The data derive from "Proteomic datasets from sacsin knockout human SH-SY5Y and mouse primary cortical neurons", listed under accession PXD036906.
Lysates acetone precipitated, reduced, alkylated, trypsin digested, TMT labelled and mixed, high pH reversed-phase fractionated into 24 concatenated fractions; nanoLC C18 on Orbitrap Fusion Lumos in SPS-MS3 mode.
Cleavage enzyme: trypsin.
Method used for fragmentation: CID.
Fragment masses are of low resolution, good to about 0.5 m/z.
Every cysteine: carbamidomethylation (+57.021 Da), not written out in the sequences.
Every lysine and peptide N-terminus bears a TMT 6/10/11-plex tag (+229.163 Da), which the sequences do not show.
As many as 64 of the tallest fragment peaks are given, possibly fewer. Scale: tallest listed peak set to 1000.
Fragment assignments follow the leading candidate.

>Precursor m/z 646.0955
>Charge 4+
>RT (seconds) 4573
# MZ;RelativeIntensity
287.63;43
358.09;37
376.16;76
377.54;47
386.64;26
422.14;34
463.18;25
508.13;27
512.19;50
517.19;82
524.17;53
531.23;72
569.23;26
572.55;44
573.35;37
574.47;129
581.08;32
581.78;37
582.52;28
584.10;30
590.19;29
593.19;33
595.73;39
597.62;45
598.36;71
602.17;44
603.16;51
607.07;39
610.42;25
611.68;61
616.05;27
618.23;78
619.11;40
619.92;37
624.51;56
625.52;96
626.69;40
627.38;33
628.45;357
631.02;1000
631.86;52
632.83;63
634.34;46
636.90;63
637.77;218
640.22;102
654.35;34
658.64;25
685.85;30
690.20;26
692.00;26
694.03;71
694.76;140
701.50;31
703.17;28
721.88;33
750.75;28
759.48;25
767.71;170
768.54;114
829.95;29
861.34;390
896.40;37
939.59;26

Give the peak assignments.
517.19 is y(9)++, 637.77 is y(11)++ +LQ, 694.76 is y(12)++ +L, 767.71 is y(13)++ +F, 574.47 is y(14)+++ or a(3), 861.34 is b(6) or y(14)++

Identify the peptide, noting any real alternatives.
QPFTSAWFLLQHAQNTHGLR
Probability: 99%

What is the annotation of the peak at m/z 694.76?
Peak at m/z 694.76, assigned y(12)++: the last 12 residues (LLQHAQNTHGLR), charge 2+.